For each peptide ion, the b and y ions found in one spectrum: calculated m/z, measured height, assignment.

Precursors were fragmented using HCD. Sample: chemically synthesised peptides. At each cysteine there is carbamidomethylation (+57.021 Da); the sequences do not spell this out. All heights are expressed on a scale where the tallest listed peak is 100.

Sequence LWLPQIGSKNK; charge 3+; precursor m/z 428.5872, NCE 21
492.795 <100> y9(2+)
436.253 <63> y8(2+)
300.171 <31> b2
585.835 <26> y10(2+)
533.304 <7> y5
871.500 <5> y8
413.255 <4> b3
646.388 <3> y6
638.366 <2> b5
387.727 <2> y7(2+)
774.447 <1> y7
267.156 <1> y5(2+)
476.283 <1> y4
261.156 <1> y2
323.698 <1> y6(2+)
147.113 <1> y1
510.307 <1> b4
389.251 <1> y3
569.324 <1> b10(2+)
984.584 <1> y9
1023.599 <1> b9

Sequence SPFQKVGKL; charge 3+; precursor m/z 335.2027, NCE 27
410.258 <100> y7(2+)
458.784 <100> y8(2+)
317.218 <54> y3
544.382 <53> y5
416.287 <37> y4
672.440 <28> y6
819.509 <28> y7
185.092 <21> b2
132.102 <14> y1
260.197 <11> y2
208.647 <7> y4(2+)
336.724 <7> y6(2+)
460.219 <5> b4
332.160 <5> b3
272.694 <4> y5(2+)
588.314 <3> b5
436.753 <2> b8(2+)
687.382 <1> b6
344.195 <1> b6(2+)

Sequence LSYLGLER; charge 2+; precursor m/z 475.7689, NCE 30
474.267 <100> y4
750.414 <76> y6
837.446 <70> y7
587.351 <59> y5
201.123 <21> b2
175.119 <11> y1
364.187 <8> b3
417.246 <6> y3
304.162 <3> y2
375.711 <3> y6(2+)
294.179 <2> y5(2+)
477.271 <1> b4
534.292 <1> b5

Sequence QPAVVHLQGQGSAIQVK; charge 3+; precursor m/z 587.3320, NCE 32
767.939 <100> y15(2+)
732.420 <78> y14(2+)
702.414 <67> y7
633.352 <63> y12(2+)
887.495 <61> y9
682.886 <61> y13(2+)
465.761 <56> b9(2+)
226.119 <51> b2
816.465 <36> y16(2+)
373.221 <27> b7(2+)
246.181 <26> y2
147.113 <26> y1
1128.637 <24> y11
1015.553 <24> y10
374.240 <22> y3
558.361 <20> y5
487.324 <19> y4
297.156 <19> b3
645.393 <16> y6
745.436 <12> b7
396.224 <11> b4
930.516 <9> b9
1265.696 <8> y12
508.280 <5> y10(2+)
830.473 <4> y8
693.878 <4> b14(2+)
415.740 <4> y8(2+)

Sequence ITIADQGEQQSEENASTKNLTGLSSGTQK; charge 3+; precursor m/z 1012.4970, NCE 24
1197.573 <100> y23(2+)
1354.634 <72> y26(2+)
1319.115 <69> y25(2+)
215.139 <44> b2
1261.602 <34> y24(2+)
976.482 <33> y19(2+)
1104.541 <31> y21(2+)
1040.511 <27> y20(2+)
1411.176 <22> y27(2+)
1169.062 <21> y22(2+)
878.458 <20> y9
399.260 <20> b4
514.287 <19> b5
777.410 <18> y8
607.305 <17> y6
711.383 <15> y14(2+)
642.346 <15> b6
328.223 <13> b3
932.966 <11> y18(2+)
868.445 <9> y17(2+)
520.273 <8> y5
803.923 <7> y16(2+)
746.902 <7> y15(2+)
667.867 <7> y13(2+)
828.410 <6> b8
991.542 <5> y10
1084.527 <5> b10
496.275 <5> y10(2+)
956.468 <5> b9
1461.700 <5> y28(2+)
699.367 <5> b7
617.344 <4> y12(2+)
720.389 <4> y7
1302.125 <4> b25(2+)
1079.517 <3> b20(2+)
433.241 <3> y4
275.171 <3> y2
1421.759 <3> y14
1022.975 <2> b19(2+)
1334.727 <2> y13
1130.040 <2> b21(2+)
1233.680 <2> y12
553.296 <2> y11(2+)
1492.797 <2> y15
1215.093 <2> b23(2+)
376.219 <1> y3
147.113 <1> y1
1429.644 <1> b13
1606.839 <1> y16
1735.882 <1> y17
1614.724 <1> b15
1258.609 <1> b24(2+)
1951.957 <1> y19
1171.559 <1> b11
1300.602 <1> b12
1381.160 <1> b27(2+)
1445.189 <1> b28(2+)

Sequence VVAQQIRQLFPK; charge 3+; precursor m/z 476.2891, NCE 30
614.862 <100> y10(2+)
244.166 <49> y2
664.396 <28> y11(2+)
199.144 <14> b2
579.343 <8> y9(2+)
391.234 <5> y3
147.113 <5> y1
1029.620 <3> y8
515.314 <3> y8(2+)
788.478 <2> y6
901.562 <2> y7
526.298 <1> b5
270.181 <1> b3
451.285 <1> y7(2+)

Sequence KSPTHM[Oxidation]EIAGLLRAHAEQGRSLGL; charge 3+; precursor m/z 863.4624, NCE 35
946.029 <100> y18(2+)
824.966 <84> y16(2+)
881.508 <68> y17(2+)
704.394 <64> y13(2+)
789.447 <41> y15(2+)
1019.547 <25> y19(2+)
730.421 <24> y7
1138.596 <24> y11
1138.600 <24> y21(2+)
930.500 <23> y9
157.097 <17> b3(2+)
216.134 <15> b2
859.463 <14> y8
1067.559 <11> y10
534.283 <9> y10(2+)
647.852 <9> y12(2+)
189.123 <8> y2
551.294 <8> b5
132.102 <6> y1

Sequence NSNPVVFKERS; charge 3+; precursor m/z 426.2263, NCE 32
765.425 <100> y6
666.357 <87> y5
481.277 <74> y8(2+)
519.289 <39> y4
391.194 <32> y3
864.494 <23> y7
202.082 <22> b2
383.216 <22> y6(2+)
432.751 <15> y7(2+)
333.682 <13> y5(2+)
961.547 <13> y8
262.151 <11> y2
106.050 <7> y1
538.298 <4> y9(2+)
260.148 <3> y4(2+)
581.814 <3> y10(2+)
316.125 <2> b3

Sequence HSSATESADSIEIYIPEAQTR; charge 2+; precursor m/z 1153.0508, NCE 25
701.358 <100> y6
1604.744 <48> b15
977.505 <34> y8
1328.596 <23> b13
814.442 <22> y7
1219.632 <21> y10
1491.660 <20> b14
886.354 <18> b9
1419.748 <17> y12
1215.512 <16> b12
1086.470 <15> b11
1090.589 <14> y9
225.098 <13> b2
613.258 <10> b6
1692.844 <9> y15
475.262 <9> y4
1534.775 <8> y13
771.327 <6> b8
1332.716 <5> y11
1821.886 <5> y16
383.167 <5> b4
700.290 <4> b7
484.215 <4> b5
973.386 <4> b10
1922.934 <3> y17
1830.839 <3> b17
1084.521 <3> y20(2+)
604.305 <2> y5
1993.971 <2> y18
276.167 <2> y2
175.119 <2> y1
1901.876 <2> b18
404.225 <2> y3
312.130 <2> b3